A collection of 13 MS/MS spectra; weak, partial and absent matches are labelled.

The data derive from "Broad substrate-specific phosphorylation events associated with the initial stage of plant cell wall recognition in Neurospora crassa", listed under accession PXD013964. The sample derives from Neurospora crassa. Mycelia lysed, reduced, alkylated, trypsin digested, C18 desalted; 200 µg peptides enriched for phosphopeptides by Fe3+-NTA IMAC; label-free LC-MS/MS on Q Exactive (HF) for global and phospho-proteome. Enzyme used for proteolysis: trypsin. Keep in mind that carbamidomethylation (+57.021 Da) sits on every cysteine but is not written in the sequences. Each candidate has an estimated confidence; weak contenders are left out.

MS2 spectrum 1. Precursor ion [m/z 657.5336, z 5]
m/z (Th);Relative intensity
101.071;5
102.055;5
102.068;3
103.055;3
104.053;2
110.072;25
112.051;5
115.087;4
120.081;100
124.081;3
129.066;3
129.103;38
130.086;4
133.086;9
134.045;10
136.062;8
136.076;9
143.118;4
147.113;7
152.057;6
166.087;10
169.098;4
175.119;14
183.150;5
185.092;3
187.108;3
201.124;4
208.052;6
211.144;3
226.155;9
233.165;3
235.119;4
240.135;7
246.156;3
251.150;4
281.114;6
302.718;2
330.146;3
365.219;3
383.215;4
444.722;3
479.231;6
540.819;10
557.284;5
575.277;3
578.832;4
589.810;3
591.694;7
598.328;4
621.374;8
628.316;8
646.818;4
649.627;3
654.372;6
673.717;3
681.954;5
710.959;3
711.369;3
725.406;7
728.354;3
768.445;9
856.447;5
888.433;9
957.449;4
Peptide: KQPPGLFLSGGNSQTLHPAAPKS[Phospho]PYASSHAR selected as M+2
Confidence: 0.85
Competing matches: none
Molecular formula: C142H222N43O45P
Identified fragments:
120.081	b(2)-H2O++
110.072	H immonium
175.119	y(1)
136.076	Y immonium
888.433	y(8)
768.445	b(7)
226.155	internal-PK
621.374	b(6)
628.316	y(6)
240.135	b(2)-NH3
479.231	y(9)-H3PO4++
101.071	Q immonium
557.284	y(5)
251.150	internal-LH
235.119	internal-HP
201.124	internal-LS
169.098	b(3)-NH3++
383.215	y(3)
957.449	y(9)-H3PO4
246.156	y(2)
711.369	y(14)-H3PO4++
365.219	internal-PPGL
444.722	y(8)++

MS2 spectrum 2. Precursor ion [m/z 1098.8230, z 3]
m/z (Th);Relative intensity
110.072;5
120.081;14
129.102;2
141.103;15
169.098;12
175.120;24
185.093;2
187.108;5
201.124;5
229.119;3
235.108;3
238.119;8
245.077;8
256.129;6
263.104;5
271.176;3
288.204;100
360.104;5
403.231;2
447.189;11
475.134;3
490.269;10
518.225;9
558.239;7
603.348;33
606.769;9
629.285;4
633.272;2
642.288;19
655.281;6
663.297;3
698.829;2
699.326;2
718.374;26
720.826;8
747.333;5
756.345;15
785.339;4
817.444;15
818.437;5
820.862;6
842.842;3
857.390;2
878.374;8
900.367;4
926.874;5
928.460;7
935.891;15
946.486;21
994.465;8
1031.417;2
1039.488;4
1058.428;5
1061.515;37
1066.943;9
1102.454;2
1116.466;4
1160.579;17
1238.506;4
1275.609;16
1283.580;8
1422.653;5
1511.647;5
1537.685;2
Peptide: APSFDHLRDEDLDEDDFDVDEVDISDIR selected as M+2
Confidence: 0.99
Competing matches: none
Molecular formula: C139H206N36O57
Identified fragments:
288.204	y(2)
1061.515	y(9)
603.348	y(5)
718.374	y(6)
175.120	y(1)
946.486	y(8)
642.288	b(11)++
1160.579	y(10)
1275.609	y(11)
817.444	y(7)
935.891	b(16)++
141.103	a(2)
756.345	b(13)++
120.081	F immonium
169.098	b(2)
447.189	internal-PSFD
490.269	y(4)
1066.943	b(18)++
518.225	b(5)
238.119	b(3)-H2O
245.077	internal-DE
878.374	b(15)++
1283.580	b(11)
928.460	y(8)-H2O
820.862	b(14)++
256.129	b(3)
655.281	b(6)
110.072	H immonium
263.104	internal-FD
201.124	internal-IS
747.333	b(13)-H2O++
360.104	internal-DED
1058.428	b(18)-NH3++
926.874	b(16)-H2O++
1116.466	b(19)++
1238.506	b(21)++
1039.488	b(9)
229.119	internal-DL
271.176	y(2)-NH3
235.108	internal-SF
475.134	internal-DEDD
699.326	b(12)++ 13C
403.231	y(3)
185.093	internal-PS
1537.685	y(13)
633.272	b(11)-H2O++
698.829	b(12)++

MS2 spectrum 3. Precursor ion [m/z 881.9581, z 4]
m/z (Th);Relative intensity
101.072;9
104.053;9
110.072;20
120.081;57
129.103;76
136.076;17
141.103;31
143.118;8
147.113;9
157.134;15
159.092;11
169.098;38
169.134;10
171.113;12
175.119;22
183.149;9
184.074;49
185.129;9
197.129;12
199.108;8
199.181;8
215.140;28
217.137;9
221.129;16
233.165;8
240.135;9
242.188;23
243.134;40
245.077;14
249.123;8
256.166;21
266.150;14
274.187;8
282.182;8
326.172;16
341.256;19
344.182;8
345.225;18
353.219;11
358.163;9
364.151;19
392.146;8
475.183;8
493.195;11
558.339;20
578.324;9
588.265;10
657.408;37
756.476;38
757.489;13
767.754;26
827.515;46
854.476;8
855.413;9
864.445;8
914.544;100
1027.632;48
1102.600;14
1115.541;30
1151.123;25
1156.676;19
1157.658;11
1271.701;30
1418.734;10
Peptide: ALPAPAPTANSLFAATHIFTCQKPYFMYAAPR selected as M+1
Confidence: 0.45
Competing matches: ALPAPAPTAN[Deamidated]SLFAATHIFTCQKPYFMYAAPR (confidence 0.05)
Identified fragments for the leading candidate:
120.081	F immonium
1115.541	y(9)
175.119	y(1)
110.072	H immonium
136.076	Y immonium
157.134	a(2)
353.219	b(4)
855.413	y(7)
101.072	Q immonium
185.129	b(2)
104.053	M immonium
282.182	b(3)

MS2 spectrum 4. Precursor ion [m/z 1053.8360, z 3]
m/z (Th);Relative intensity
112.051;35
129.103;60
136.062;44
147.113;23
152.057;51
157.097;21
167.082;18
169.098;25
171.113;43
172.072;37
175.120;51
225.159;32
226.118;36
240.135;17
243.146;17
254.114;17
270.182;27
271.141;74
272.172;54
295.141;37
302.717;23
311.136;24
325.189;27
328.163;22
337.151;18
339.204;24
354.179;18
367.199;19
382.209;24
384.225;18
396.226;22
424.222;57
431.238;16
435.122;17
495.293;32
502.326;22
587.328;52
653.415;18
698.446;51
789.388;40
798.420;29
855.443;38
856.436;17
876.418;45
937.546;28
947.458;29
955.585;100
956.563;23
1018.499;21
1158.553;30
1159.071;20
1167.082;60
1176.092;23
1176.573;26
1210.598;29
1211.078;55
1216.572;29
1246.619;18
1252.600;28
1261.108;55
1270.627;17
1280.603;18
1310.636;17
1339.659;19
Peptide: LGVNGVTSPNGSNSNLRPSSS[Phospho]PTGPNGVQAGR selected as M+1
Confidence: 0.40
Competing matches: LGVNGVTSPNGSNSNLRPSS[Phospho]SPTGPNGVQAGR selected as M+1 (confidence 0.10); LGVNGVTS[Phospho]PNGSNSNLRPSSSPTGPNGVQAGR selected as M+1 (confidence 0.10); LGVNGVTSPNGSNSNLRPS[Phospho]SSPTGPNGVQAGR selected as M+1 (confidence 0.10)
Identified fragments for the leading candidate:
271.141	internal-GVN
1167.082	y(24)-H3PO4++
424.222	b(5)-NH3
1261.108	y(26)-H3PO4++
587.328	y(6)
175.120	y(1)
171.113	b(2)
855.443	y(9)
798.420	y(8)
1210.598	y(25)-H3PO4++
270.182	b(3)
328.163	internal-GVNG
367.199	b(4)-NH3
384.225	b(4)
1310.636	y(27)-H3PO4++
431.238	y(4)

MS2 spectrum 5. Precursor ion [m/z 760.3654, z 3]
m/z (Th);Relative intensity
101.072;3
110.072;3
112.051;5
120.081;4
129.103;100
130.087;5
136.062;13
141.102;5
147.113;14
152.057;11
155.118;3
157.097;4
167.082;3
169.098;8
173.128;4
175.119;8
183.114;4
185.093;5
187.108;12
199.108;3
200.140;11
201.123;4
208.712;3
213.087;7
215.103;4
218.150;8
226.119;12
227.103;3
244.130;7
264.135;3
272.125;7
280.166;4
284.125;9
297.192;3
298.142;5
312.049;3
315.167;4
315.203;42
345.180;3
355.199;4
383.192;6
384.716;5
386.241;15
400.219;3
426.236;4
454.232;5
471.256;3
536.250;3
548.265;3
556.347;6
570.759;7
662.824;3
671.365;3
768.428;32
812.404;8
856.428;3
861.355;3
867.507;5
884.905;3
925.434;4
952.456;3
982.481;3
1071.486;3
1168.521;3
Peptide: AKN[Deamidated]GVSSDVET[Phospho]DKVPDAVAPAK
Confidence: 0.90
Competing matches: none
Molecular formula: C93H156N25O39P
Identified fragments:
129.103	y(1)-H2O
315.203	y(3)
768.428	y(8)
386.241	y(4)
147.113	y(1)
226.119	internal-GVS-H2O
200.140	b(2)
284.125	internal-PDA
218.150	y(2)
244.130	internal-GVS
272.125	internal-N[Deamidated]GV
556.347	y(6)
383.192	internal-VPDA
298.142	b(3)-NH3
130.087	y(1)-NH3
384.716	y(8)++
454.232	b(5)-NH3
183.114	b(2)-NH3
315.167	b(3)
201.123	y(2)-NH3
297.192	y(3)-H2O
536.250	b(11)-H3PO4++
471.256	b(5)
400.219	internal-KN[Deamidated]GV
982.481	b(20)-H3PO4++

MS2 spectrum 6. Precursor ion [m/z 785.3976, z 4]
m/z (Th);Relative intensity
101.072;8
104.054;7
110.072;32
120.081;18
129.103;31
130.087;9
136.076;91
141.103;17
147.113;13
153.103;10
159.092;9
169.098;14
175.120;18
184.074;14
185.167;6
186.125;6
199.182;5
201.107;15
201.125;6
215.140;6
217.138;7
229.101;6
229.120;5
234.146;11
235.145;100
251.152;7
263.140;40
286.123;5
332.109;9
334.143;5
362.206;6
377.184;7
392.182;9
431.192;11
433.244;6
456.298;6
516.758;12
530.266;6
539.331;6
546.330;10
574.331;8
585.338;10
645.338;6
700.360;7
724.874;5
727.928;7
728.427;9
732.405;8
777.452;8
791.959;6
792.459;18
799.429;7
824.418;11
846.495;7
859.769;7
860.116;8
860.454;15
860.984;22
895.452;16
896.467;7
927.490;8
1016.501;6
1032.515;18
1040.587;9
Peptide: YVEPAPMGSTEEGKLVTTTIHAYDLAQSK selected as M+2
Confidence: 0.90
Competing matches: none
Molecular formula: C138H218N34O47S
Identified fragments:
235.145	a(2)
136.076	Y immonium
263.140	b(2)
110.072	H immonium
129.103	y(1)-H2O
1032.515	y(9)
141.103	internal-PA-CO
895.452	y(8)
201.107	internal-PM-CO
169.098	internal-PA
147.113	y(1)
516.758	y(9)++
824.418	y(7)
234.146	y(2)
546.330	y(5)
130.087	y(1)-NH3
392.182	b(3)
101.072	Q immonium
859.769	y(24)+++
104.054	M immonium
251.152	internal-IH
201.125	internal-VT
433.244	y(4)
186.125	internal-GK
362.206	y(3)
229.101	internal-PM
215.140	internal-TI
286.123	internal-PMG
229.120	internal-VE
724.874	y(13)++

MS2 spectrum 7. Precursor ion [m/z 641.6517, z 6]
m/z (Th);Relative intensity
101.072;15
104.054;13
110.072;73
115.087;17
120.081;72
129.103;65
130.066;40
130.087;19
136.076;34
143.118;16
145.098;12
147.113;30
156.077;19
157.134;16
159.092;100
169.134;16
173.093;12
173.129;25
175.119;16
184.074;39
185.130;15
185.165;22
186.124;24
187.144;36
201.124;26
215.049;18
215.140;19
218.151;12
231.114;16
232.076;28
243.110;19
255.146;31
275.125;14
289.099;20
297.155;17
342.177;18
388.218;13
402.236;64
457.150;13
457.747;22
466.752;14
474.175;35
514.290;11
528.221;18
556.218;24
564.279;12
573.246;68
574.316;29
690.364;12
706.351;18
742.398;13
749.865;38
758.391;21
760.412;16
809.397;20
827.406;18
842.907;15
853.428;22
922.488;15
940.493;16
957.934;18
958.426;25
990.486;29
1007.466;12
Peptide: ACGANVVATITAHHLSLLVDDWSANVHHYCKPSAK selected as M+2
Confidence: 0.90
Competing matches: none
Molecular formula: C168H260N50O50S2
Identified fragments:
159.092	W immonium
110.072	H immonium
573.246	b(6)
129.103	y(1)-H2O
402.236	y(4)
749.865	y(13)++
187.144	internal-TI-CO
474.175	b(5)
136.076	Y immonium
147.113	y(1)
990.486	y(8)
232.076	b(2)
201.124	y(2)-NH3
556.218	b(6)-NH3
853.428	y(7)
289.099	b(3)
243.110	internal-GAN
215.140	internal-TI
130.087	y(1)-NH3
957.934	y(16)++
342.177	internal-GANV
706.351	y(12)++
842.907	y(14)++
275.125	internal-HH
457.150	b(5)-NH3
1007.466	y(17)++
690.364	y(6)
564.279	y(9)++
173.093	internal-AT
218.151	y(2)
145.098	internal-AT-CO

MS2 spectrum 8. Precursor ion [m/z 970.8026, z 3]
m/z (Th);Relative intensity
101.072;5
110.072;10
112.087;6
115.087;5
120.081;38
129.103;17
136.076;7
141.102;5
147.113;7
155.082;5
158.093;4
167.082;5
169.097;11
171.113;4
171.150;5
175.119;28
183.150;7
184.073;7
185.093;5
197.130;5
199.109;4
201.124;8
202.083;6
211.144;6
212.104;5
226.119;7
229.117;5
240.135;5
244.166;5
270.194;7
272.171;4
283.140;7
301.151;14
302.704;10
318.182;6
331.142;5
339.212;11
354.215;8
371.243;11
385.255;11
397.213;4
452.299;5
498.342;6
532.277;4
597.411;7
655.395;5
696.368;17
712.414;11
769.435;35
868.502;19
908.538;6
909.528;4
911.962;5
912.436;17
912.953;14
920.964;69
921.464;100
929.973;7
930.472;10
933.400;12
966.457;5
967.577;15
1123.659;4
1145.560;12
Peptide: LGFVDGLCVGVGSGS[Phospho]DGEGVVVGGGGGLPVR selected as M+1
Confidence: 0.45
Competing matches: LGFVDGLCVGVGS[Phospho]GSDGEGVVVGGGGGLPVR selected as M+1 (confidence 0.40)
Identified fragments for the leading candidate:
120.081	F immonium
769.435	y(9)
175.119	y(1)
868.502	y(10)
967.577	y(11)
301.151	internal-GVGS
712.414	y(8)
371.243	y(3)
354.215	y(3)-NH3
184.073	internal-GSG-H2O
112.087	R-NH3 immonium
202.083	internal-GSG
318.182	b(3)
331.142	internal-GLC
655.395	y(7)
966.457	y(22)-NH3++
171.113	b(2)
532.277	b(5)
1123.659	y(13)
158.093	y(1)-NH3

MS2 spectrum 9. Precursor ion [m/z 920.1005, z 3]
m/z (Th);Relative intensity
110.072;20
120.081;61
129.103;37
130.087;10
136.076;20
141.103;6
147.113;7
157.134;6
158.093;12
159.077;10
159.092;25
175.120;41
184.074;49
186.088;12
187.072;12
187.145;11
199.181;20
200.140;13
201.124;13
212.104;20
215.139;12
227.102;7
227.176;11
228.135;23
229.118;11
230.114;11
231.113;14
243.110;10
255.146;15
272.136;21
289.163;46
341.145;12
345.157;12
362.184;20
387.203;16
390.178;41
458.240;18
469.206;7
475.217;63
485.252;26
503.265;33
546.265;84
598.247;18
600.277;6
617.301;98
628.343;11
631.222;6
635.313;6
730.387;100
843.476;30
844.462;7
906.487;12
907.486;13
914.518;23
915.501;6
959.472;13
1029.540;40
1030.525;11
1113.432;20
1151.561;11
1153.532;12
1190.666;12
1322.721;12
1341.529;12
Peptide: GGFGALPEN[Deamidated]GAELGDDDIDAILAAGENR
Confidence: 0.65
Competing matches: GGFGALPENGAELGDDDIDAILAAGENR selected as M+1 (confidence 0.20)
Identified fragments for the leading candidate:
730.387	y(7)
617.301	y(6)
546.265	y(5)
120.081	F immonium
289.163	y(2)
175.120	y(1)
390.178	b(5)
1029.540	y(10)
503.265	b(6)
843.476	y(8)
485.252	b(6)-H2O
914.518	y(9)
272.136	y(2)-NH3
362.184	a(5)
199.181	internal-IL-CO
201.124	internal-DI-CO
158.093	y(1)-NH3
187.072	internal-DA
227.176	internal-IL
229.118	internal-DI
159.077	internal-DA-CO
227.102	internal-PE
600.277	y(6)-NH3

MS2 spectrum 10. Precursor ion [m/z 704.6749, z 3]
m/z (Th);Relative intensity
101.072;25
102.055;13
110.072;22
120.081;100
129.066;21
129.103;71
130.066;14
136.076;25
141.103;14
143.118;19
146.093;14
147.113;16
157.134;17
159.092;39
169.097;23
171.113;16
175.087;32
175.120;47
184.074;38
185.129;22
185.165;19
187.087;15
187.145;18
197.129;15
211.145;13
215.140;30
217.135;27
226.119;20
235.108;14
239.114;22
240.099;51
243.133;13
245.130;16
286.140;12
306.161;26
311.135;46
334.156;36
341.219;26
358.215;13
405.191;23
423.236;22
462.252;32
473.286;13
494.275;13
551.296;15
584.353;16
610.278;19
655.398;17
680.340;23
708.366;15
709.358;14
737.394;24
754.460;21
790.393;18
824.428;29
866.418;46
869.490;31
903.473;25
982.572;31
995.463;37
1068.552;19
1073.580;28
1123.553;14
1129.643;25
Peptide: QQALAVDFDKEWEQTFR selected as M+1
Confidence: 0.90
Competing matches: none
Molecular formula: C95H139N25O30
Identified fragments:
120.081	F immonium
240.099	b(2)-NH3
175.120	y(1)
866.418	y(6)
311.135	b(3)-NH3
159.092	W immonium
995.463	y(7)
101.072	a(1)
680.340	y(5)
239.114	b(2)-H2O
423.236	y(3)
551.296	y(4)
708.366	b(7)-H2O
709.358	b(7)-NH3
1123.553	y(8)
494.275	b(5)-H2O
102.055	E immonium
286.140	internal-AVD

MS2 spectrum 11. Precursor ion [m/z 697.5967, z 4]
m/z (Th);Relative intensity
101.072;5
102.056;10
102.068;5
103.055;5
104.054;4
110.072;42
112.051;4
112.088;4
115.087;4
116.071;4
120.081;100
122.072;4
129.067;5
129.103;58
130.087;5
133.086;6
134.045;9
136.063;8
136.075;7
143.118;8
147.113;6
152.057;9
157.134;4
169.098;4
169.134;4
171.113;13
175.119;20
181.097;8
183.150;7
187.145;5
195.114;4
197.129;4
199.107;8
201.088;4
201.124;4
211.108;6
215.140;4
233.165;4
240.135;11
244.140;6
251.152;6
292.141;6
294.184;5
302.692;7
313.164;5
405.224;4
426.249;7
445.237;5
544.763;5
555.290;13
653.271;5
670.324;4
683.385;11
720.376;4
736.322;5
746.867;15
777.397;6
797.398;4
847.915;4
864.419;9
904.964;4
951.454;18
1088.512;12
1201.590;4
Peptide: RSS[Phospho]IEKPTITTPGHLHSSGPTAFER selected as M+1
Confidence: 0.85
Competing matches: RS[Phospho]SIEKPTITTPGHLHSSGPTAFER selected as M+1 (confidence 0.10)
Molecular formula: C117H189N36O41P
Identified fragments for the leading candidate:
120.081	F immonium
110.072	H immonium
175.119	y(1)
951.454	y(9)
746.867	y(14)++
171.113	internal-PT-CO
555.290	b(5)-H3PO4
1088.512	y(10)
683.385	b(6)-H3PO4
102.056	E immonium
864.419	y(8)
199.107	internal-PT
181.097	internal-PT-H2O
426.249	b(4)-H3PO4
292.141	internal-PGH
251.152	internal-HL
777.397	y(7)
244.140	b(2)
313.164	b(3)-H3PO4
544.763	y(10)++
187.145	internal-TI-CO
653.271	b(5)
847.915	y(16)++
1201.590	y(11)
215.140	internal-TI
720.376	y(6)
112.088	R-NH3 immonium
797.398	y(15)++
197.129	internal-TI-H2O
405.224	internal-PGHL

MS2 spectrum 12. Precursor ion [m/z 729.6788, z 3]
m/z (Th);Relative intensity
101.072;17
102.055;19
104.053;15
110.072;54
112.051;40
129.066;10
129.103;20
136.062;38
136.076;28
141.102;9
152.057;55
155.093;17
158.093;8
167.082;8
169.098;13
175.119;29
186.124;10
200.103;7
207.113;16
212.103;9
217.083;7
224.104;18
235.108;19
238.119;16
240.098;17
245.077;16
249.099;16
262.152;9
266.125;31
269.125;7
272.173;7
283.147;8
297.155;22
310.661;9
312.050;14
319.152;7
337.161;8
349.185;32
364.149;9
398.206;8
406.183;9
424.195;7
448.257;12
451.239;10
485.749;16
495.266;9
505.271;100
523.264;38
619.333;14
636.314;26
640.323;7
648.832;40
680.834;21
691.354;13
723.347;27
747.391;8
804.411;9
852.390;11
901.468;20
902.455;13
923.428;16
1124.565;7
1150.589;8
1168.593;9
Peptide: HQASVPAQTPTS[Phospho]PGQAMNRK selected as M+1
Confidence: 0.85
Competing matches: HQASVPAQT[Phospho]PTSPGQAMNRK selected as M+1 (confidence 0.10)
Molecular formula: C87H145N30O32PS
Identified fragments for the leading candidate:
110.072	H immonium
523.264	b(5)
266.125	b(2)
723.347	precursor-H2O+++
297.155	internal-PAQ
901.468	y(8)
129.103	y(1)-H2O
101.072	Q immonium
249.099	b(2)-NH3
485.749	y(9)-H3PO4++
104.053	M immonium
619.333	y(5)
902.455	b(9)-H2O
691.354	b(7)
451.239	y(8)++
310.661	b(6)++
406.183	b(4)-H2O
495.266	a(5)
1168.593	y(11)-H3PO4
804.411	y(7)
398.206	internal-PAQT
337.161	b(3)
747.391	y(6)
424.195	b(4)
319.152	b(3)-H2O

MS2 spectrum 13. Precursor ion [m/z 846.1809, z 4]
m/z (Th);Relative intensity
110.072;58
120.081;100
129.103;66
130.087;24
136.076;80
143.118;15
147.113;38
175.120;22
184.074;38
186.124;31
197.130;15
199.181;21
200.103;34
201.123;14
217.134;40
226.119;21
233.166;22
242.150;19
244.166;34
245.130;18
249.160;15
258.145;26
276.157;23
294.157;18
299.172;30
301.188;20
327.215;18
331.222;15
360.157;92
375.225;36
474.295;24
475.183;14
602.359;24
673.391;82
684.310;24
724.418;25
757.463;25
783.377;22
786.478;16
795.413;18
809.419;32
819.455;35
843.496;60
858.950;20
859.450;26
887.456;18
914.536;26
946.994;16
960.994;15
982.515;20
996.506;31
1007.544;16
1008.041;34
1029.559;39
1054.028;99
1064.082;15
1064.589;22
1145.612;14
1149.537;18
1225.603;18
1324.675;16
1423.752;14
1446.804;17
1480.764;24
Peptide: GIRPFTFYEGGVVGHVGFADPFDAGLAQVVEK selected as M+2
Confidence: 0.99
Competing matches: none
Molecular formula: C158H231N39O44
Identified fragments:
120.081	F immonium
1054.028	b(20)++
360.157	internal-DPF
673.391	y(6)
136.076	Y immonium
129.103	y(1)-H2O
843.496	y(8)
110.072	H immonium
217.134	internal-PF-CO
1029.559	y(10)
147.113	y(1)
375.225	y(3)
819.455	b(7)
200.103	internal-AQ
809.419	b(15)++
996.506	b(19)++
299.172	internal-AQV
859.450	b(16)++ 13C
914.536	y(9)
258.145	y(2)-H2O
1480.764	b(14)
474.295	y(4)
130.087	y(1)-NH3
602.359	y(5)
276.157	y(2)
982.515	b(8)
858.950	b(16)++
242.150	internal-AGL
327.215	b(3)
1225.603	b(11)
294.157	internal-VGH
887.456	b(17)++
245.130	internal-PF
786.478	y(7)
1324.675	b(12)
960.994	b(18)++
143.118	a(2)
1423.752	b(13)
475.183	internal-DPFD